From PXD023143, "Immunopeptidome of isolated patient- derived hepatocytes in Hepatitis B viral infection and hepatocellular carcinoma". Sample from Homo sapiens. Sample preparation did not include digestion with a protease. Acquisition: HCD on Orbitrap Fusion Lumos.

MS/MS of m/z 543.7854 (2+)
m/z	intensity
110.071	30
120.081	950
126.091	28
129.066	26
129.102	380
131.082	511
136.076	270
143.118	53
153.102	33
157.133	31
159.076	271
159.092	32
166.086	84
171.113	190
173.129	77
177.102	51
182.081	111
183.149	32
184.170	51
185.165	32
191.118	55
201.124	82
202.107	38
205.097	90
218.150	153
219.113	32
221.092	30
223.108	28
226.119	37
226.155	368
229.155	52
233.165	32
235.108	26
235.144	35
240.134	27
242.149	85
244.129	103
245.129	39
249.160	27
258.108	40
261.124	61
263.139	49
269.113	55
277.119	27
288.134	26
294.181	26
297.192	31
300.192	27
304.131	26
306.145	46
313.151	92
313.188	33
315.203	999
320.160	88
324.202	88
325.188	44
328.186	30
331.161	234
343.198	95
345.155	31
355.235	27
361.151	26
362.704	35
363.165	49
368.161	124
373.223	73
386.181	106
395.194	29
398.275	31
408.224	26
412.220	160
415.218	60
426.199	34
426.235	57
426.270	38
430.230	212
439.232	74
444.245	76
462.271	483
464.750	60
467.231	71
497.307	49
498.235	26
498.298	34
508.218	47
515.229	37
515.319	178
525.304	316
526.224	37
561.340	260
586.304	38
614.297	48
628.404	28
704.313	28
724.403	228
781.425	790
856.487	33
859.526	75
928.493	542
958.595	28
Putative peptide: SAFGYVFPKA (confidence 99%)
Molecular formula: C54H75N11O13
Monoisotopic mass: 1085.5546 Da
Explained intensity: 61%
Bond coverage: 7 of 9
Measured neutral mass: 1085.556 Da
Peak labels: [(218.150, "y2 +KA"), (315.203, "y3 +P"), (462.271, "y4 +F"), (561.340, "y5 +V"), (724.403, "y6 +Y"), (362.704, "y6^2"), (781.425, "y7 +G"), (928.493, "y8 +F"), (464.750, "y8^2"), (159.076, "b2 +SA"), (306.145, "b3 +F"), (363.165, "b4 +G"), (201.124, "y2-NH3"), (297.192, "y3-H2O"), (288.134, "b3-H2O"), (345.155, "b4-H2O"), (508.218, "b5-H2O"), (131.082, "a2"), (177.102, "internal FG-CO"), (191.118, "internal AF-CO"), (205.097, "internal FG"), (219.113, "internal AF"), (221.092, "internal GY"), (226.155, "internal PK"), (235.144, "internal YV-CO"), (245.129, "internal FP"), (263.139, "internal YV"), (320.160, "internal GYV"), (368.161, "internal FGY"), (373.223, "internal FPK"), (467.231, "internal FGYV"), (120.081, "Imm-F"), (136.076, "Imm-Y")]